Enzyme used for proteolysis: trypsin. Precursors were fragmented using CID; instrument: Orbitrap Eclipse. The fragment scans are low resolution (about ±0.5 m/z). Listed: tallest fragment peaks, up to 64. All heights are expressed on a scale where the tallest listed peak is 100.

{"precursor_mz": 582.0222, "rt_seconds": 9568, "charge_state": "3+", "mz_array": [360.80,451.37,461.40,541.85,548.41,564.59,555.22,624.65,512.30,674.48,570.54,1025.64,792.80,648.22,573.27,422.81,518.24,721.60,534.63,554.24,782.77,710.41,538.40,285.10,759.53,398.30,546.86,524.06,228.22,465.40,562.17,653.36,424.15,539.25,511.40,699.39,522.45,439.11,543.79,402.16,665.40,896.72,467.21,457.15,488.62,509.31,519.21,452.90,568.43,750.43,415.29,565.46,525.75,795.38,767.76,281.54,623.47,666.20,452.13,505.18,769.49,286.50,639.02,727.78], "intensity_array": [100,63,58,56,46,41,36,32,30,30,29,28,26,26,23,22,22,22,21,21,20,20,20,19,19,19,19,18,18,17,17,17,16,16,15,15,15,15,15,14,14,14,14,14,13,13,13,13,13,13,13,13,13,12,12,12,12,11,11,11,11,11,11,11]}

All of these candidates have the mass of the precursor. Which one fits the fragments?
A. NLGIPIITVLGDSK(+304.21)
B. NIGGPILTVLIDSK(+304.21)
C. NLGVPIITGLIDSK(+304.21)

Answer: A

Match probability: 99%
Peak annotations:
b2	228.22
b3	285.10
b4	398.30
y1	451.37
b9^2	461.40
y7^2	512.30
y2	538.40
y3	653.36
y4	710.41
b7 or y11-H2O^2	721.60